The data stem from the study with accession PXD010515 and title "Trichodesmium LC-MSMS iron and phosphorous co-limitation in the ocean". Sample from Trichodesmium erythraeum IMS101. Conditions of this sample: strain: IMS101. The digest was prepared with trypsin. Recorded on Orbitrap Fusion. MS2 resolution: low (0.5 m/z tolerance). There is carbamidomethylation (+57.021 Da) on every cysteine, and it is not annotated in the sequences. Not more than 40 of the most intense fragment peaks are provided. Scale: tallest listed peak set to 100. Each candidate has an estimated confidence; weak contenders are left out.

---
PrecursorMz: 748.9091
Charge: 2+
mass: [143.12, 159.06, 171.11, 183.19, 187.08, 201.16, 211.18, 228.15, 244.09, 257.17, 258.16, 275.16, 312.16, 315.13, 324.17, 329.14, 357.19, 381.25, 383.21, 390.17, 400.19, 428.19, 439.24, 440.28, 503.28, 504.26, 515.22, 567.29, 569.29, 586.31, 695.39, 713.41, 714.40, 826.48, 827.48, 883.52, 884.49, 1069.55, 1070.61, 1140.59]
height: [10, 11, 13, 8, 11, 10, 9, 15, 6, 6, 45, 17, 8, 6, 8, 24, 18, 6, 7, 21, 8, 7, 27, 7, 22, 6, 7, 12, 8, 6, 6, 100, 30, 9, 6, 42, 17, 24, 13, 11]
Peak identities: 275.16 [y_2 +QK], 390.17 [y_3 +D], 503.28 [y_4 +I], 713.41 [y_6 +PI], 826.48 [y_7 +L], 883.52 [y_8 +G], 1069.55 [y_9 +W], 1140.59 [y_10 +A], 171.11 [b_2 +VA], 228.15 [b_3 +G], 357.19 [b_4 +E], 428.19 [b_5 +A], 257.17 [y_2-18], 258.16 [y_2-17], 695.39 [y_6-18], 143.12 [a_2], 329.14 [a_4], 400.19 [a_5], 586.31 [a_6], 159.06 [imm. W], 504.26 [y_4 M+1], 714.40 [y_6 M+1], 827.48 [y_7 M+1], 884.49 [y_8 M+1], 1070.61 [y_9 M+1]
Likeliest peptide: VAGEAWGLPIIDQK (prob. 0.99)
PTMs: none | Molecular formula: C69H109N17O20 | Monoisotopic mass: 1495.8035 Da | Share of listed intensity explained: 77% | Bonds covered: 10 of 13 | Protein: Carboxymuconolactone decarboxylase (Tery_5022, Q10UZ0) | Measured neutral mass: 1495.804 Da | Order taken from the database: V1-A2, P9-I10, Q13-K14